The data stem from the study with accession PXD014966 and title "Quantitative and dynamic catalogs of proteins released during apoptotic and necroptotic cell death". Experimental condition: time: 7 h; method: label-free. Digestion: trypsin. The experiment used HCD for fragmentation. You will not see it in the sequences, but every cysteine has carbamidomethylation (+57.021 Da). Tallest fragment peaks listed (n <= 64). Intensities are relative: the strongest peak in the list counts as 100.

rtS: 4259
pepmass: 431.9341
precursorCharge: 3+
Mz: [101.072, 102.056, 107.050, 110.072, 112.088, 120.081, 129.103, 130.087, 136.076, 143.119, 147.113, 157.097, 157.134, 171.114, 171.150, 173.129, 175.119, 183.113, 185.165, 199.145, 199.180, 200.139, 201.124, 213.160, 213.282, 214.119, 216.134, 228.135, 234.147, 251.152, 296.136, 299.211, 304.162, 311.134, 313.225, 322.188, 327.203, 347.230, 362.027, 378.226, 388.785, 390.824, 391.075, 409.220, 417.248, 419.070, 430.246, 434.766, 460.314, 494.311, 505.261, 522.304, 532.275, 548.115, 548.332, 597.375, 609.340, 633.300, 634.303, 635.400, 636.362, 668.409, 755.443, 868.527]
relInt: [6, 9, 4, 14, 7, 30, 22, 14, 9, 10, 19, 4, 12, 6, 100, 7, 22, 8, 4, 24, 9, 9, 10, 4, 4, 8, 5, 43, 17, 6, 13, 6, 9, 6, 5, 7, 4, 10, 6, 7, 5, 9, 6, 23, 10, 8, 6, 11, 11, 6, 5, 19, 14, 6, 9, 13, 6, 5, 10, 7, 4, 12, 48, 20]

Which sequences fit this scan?
VVGGLLSAHLLSK
Certainty: 99%

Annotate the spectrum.
110.072 (imm. H), 129.103 (y1-H2O), 130.087 (y1-NH3), 143.119 (GL-CO internal), 147.113 (y1), 157.097 (VG internal), 171.114 (GL internal), 171.150 (a2), 173.129 (LS-CO internal), 183.113 (LS-H2O internal), 199.145 (b2), 201.124 (LS internal), 214.119 (VGG internal), 216.134 (y2-H2O), 228.135 (GGL internal), 234.147 (y2), 251.152 (HL internal), 296.136 (SAH internal), 322.188 (AHL internal), 327.203 (VGGL internal), 347.230 (y3), 378.226 (y7^2+), 409.220 (LSAH internal), 434.766 (y8^2+), 460.314 (y4), 548.332 (y11^2+), 597.375 (y5), 668.409 (y6), 755.443 (y7), 868.527 (y8)

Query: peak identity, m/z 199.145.
Assignment for m/z 199.145: b2, i.e. the first 2 residues (VV), charge 1+.